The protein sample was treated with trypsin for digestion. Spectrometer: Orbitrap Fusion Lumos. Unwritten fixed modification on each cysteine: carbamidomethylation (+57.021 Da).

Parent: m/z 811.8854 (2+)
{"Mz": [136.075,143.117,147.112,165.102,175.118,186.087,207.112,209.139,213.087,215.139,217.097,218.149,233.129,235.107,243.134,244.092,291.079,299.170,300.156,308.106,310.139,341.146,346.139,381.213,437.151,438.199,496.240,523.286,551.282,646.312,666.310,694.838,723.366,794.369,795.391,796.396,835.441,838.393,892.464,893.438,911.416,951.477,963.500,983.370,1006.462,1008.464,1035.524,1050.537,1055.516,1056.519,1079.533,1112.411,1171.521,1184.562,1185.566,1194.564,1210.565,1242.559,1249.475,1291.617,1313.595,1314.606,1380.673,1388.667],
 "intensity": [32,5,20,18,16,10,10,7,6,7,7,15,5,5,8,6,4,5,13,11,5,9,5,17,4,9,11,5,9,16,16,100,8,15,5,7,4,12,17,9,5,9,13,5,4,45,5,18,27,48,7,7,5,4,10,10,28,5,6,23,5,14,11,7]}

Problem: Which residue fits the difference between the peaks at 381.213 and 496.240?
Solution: Taking the difference yields 115.027, in agreement with aspartate (D), residue mass 115.027.

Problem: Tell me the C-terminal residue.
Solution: It is lysine (K).

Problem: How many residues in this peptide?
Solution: 14 amino acid residues.

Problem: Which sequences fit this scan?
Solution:
1) YAPPDQIDQVDYAK (confidence 99%)

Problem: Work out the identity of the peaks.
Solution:
- Y immonium, 136.08
- y1, 147.11
- a2, 207.11
- b2-H2O, 217.10
- y2, 218.15
- b2, 235.11
- PPD internal, 310.14
- PDQ internal, 341.15
- y3, 381.21
- PPDQ internal, 438.20
- y4, 496.24
- PPDQI internal, 551.28
- y11(2+), 646.31
- PPDQID internal, 666.31
- y12(2+), 694.84
- y6, 723.37
- y7, 838.39
- y8, 951.48
- y9, 1079.53
- y10, 1194.56
- b11, 1242.56
- y11, 1291.62
- y12, 1388.67

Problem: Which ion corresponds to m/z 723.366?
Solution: At m/z 723.366 the ion is y6, which denotes the last 6 residues (QVDYAK), charge 1+.